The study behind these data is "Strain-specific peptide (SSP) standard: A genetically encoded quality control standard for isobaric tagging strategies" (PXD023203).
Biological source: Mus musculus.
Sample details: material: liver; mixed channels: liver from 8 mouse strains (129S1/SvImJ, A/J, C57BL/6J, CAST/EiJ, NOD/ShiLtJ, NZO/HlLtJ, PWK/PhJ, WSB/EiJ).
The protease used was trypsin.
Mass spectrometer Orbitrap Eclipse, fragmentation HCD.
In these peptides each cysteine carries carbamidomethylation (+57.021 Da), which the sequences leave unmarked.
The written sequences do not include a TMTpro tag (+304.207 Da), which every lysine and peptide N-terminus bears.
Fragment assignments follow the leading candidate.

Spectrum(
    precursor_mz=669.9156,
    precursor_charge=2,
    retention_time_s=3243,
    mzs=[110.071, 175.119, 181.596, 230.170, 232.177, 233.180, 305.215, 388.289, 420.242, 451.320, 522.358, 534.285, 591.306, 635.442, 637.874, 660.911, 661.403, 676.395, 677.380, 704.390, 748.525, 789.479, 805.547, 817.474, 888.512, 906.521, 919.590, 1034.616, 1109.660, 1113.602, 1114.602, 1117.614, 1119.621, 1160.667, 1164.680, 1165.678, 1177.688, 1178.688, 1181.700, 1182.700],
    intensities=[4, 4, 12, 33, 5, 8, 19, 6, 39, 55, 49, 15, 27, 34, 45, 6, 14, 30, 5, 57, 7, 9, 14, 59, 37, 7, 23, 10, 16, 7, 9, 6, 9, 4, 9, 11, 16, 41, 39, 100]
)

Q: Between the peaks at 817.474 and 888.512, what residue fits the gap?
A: gap=71.038; residue=alanine (A); residue mass=71.037

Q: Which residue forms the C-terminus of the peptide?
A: Lysine [K].

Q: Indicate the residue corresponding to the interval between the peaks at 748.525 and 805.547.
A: The distance between the peaks is 57.022, which fits the residue mass of glycine (G), 57.021.

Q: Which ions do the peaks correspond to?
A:
y(1): 451.320
y(2): 522.358
y(3): 635.442
y(4): 748.525
y(5): 805.547
y(6): 919.590
b(1): 420.242
b(2): 534.285
b(3): 591.306
b(4): 704.390
b(5): 817.474
b(6): 888.512
a(4): 676.395
a(5): 789.479
prec-H2O++: 660.911
prec-NH3++: 661.403
cleaved tag: 305.215

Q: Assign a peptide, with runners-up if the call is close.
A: DNGLLAK, probability 90%

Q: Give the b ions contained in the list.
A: b1, b2, b3, b4, b5 and b6.